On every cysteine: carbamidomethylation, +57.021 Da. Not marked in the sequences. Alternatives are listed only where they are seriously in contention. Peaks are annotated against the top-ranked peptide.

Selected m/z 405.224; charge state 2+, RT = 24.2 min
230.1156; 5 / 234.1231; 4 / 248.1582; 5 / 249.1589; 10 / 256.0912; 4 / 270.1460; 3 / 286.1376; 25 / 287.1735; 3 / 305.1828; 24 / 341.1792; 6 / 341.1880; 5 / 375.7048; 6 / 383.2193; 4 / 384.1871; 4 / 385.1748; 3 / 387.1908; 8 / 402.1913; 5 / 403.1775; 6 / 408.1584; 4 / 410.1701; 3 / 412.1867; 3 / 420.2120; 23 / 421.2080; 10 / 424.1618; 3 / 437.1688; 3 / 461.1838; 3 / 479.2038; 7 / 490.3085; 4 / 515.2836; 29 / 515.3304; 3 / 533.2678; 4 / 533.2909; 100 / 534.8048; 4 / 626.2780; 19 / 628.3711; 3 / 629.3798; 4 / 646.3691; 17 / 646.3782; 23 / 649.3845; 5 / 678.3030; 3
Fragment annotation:
- 248.1582: y2 +TK
- 305.1828: y3 +G
- 420.2120: y4 +N[Deamidated]
- 533.2909: y5 +L
- 646.3782: y6 +I
- 287.1735: y3-H2O
- 402.1913: y4-H2O
- 403.1775: y4-NH3
- 515.2836: y5-H2O
- 628.3711: y6-H2O
- 249.1589: a2
- 286.1376: internal LN[Deamidated]G
- 387.1908: internal LN[Deamidated]GT
Peptide: YILN[Deamidated]GTK [almost certain]
Monoisotopic mass: 808.4331 Da
Protein: Isovaleryl-CoA dehydrogenase, mitochondrial (CCNA_02254, A0A0H3C9D3)
Location: 156-162
Taxon: Caulobacter vibrioides
Residues the ladder does not order: T6-K7

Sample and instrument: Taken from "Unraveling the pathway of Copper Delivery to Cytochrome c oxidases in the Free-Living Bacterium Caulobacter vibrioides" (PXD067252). The sample was sourced from Caulobacter vibrioides NA1000. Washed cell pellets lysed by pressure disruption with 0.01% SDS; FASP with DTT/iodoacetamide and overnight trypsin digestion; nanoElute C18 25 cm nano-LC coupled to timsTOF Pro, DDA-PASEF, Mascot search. Recorded for this sample: strain: NA1000; material: whole cells. Proteolysis: trypsin. The peptides were measured on timsTOF Pro.